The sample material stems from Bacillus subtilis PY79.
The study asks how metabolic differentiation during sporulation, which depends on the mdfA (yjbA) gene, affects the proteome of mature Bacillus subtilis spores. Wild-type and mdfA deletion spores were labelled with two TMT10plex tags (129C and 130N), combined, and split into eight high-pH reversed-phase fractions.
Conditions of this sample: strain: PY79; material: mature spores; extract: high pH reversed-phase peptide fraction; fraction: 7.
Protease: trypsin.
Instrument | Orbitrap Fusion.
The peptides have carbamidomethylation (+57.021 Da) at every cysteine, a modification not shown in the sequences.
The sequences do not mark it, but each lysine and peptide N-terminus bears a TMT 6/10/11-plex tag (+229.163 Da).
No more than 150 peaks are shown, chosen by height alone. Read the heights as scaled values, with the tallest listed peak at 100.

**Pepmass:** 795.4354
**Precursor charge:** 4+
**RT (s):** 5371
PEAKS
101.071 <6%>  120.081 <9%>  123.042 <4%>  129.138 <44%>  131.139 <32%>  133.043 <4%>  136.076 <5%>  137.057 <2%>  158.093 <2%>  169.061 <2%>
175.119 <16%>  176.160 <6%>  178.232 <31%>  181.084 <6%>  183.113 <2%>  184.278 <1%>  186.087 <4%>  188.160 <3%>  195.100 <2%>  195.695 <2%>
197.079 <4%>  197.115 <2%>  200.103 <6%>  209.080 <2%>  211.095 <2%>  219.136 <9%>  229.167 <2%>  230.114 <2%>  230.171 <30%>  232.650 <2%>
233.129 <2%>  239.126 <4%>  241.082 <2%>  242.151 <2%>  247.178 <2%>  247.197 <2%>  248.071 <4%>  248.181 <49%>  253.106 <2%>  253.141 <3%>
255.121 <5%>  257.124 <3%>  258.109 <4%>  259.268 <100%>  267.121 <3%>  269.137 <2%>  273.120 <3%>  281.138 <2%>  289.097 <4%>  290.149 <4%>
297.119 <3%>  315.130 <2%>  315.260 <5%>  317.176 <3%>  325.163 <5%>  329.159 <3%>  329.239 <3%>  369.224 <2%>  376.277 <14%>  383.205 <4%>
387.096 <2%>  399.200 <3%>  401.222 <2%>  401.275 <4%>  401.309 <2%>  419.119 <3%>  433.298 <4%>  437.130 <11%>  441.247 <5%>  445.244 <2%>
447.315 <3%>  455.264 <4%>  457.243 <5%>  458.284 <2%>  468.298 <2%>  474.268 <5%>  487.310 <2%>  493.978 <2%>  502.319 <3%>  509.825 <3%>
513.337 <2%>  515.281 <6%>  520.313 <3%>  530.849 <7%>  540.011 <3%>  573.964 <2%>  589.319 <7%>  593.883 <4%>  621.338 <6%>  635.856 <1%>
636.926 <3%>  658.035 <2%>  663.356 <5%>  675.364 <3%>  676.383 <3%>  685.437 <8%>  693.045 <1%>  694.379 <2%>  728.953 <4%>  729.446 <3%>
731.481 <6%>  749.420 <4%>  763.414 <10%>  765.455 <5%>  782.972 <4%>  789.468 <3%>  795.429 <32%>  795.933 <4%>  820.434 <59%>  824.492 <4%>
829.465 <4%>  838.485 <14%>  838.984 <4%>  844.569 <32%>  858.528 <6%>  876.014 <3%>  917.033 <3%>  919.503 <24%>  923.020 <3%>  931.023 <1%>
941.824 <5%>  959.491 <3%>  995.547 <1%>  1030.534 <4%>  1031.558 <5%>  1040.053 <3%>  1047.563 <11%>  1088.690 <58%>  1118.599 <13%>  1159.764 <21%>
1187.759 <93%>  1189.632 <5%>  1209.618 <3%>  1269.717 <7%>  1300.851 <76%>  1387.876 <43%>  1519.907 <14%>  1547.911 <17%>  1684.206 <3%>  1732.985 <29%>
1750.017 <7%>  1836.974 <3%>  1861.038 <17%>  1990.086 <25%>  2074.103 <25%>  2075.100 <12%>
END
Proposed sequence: SGKIPFVISCQGQEAAQVGAAFALDR
Confidence: 99%
PTMs: only the fixed ones | Chemical formula: C135[13C]8H230N36[15N]2O41S | Cleavages seen: 20 of 25 | Protein: 2-oxoisovalerate dehydrogenase subunit alpha (bfmBAA, P37940) | Protein positions: 39-64 | Taxon: Bacillus subtilis
Peak labels:
- 175.119: y1
- 290.149: y2
- 474.268: y4
- 621.338: y5
- 763.414: y7
- 820.434: y8
- 919.503: y9
- 1047.563: y10
- 1118.599: y11
- 1189.632: y12
- 731.481: b3
- 844.569: b4
- 1088.690: b6
- 1187.759: b7
- 1300.851: b8
- 1387.876: b9
- 1547.911: b10
- 838.485: b11^2
- 1732.985: b12
- 1861.038: b13
- 931.023: b13^2
- 1990.086: b14
- 995.547: b14^2
- 158.093: y1-NH3
- 273.120: y2-NH3
- 457.243: y4-NH3
- 1030.534: y10-NH3
- 515.281: y10-H2O^2
- 685.437: b9-H2O^2
- 765.455: b10-H2O^2
- 1159.764: a7
- 1519.907: a10
- 186.087: QG internal
- 200.103: AQ internal
- 230.114: QE-CO internal
- 248.071: SC internal
- 258.109: QE internal
- 289.097: CQ internal
- 297.119: GQE-H2O internal
- 315.130: GQE internal
- 101.071: imm. Q
- 120.081: imm. F
- 133.043: imm. C(cam)
- 230.171: whole tag
- 129.138: reporter ion
- 131.139: reporter ion
- 838.984: b11^2 13C